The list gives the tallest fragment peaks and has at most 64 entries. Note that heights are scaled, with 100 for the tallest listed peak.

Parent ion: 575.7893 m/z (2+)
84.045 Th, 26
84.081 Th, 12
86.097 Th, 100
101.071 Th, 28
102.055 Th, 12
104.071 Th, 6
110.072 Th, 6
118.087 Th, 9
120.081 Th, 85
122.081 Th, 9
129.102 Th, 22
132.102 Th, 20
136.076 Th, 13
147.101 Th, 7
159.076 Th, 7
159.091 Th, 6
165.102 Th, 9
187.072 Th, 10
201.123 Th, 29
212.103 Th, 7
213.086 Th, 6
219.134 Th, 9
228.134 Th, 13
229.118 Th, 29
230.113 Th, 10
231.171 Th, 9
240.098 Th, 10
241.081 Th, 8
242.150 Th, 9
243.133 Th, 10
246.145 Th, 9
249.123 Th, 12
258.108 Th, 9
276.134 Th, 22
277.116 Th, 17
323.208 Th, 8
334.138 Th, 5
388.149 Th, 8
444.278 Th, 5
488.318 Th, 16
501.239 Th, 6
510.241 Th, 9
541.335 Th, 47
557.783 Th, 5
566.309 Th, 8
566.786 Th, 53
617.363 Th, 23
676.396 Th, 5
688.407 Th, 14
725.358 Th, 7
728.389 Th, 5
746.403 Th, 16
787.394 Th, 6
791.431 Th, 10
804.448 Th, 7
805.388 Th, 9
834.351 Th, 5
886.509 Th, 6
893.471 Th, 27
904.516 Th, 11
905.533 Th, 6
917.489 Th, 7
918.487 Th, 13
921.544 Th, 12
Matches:
* QEFEESLRL - 99%
Chemical formula: C50H79N13O18
Calculated mass: 1149.5666 Da
Explained intensity: 55%
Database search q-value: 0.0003
Stretches of unproven order: Q1-E2, S6-R8
Peak assignments: 86.10 imm. L/I, 120.08 imm. F, 566.79 precursor-18^2+, 201.12 SL internal, 101.07 a1, 893.47 y7, 84.05 imm. E-18, 617.36 y5, 132.10 y1, 277.12 EF internal, 746.40 y6, 488.32 y4, 102.06 imm. E, 249.12 EF-28 internal, 240.10 b2-18, 230.11 a2, 510.24 b8^2+, 258.11 b2, 388.15 b3-17, 241.08 b2-17, 501.24 b8-18^2+, 728.39 y6-18

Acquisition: The sample was prepared from Homo sapiens. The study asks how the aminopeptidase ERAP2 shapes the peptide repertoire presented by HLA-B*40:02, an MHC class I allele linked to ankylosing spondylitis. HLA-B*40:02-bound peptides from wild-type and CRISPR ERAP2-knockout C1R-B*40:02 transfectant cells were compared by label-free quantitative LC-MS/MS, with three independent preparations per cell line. Sample details: strain: HMy2.C1R transfected with HLA-B*40:02; material: B lymphoblastoid cells; extract: HLA class I-bound peptides (W6/32 immunoaffinity, acid elution). Digestion protocol: none (no protease). Instrument used: Q Exactive. Fragmentation used: HCD.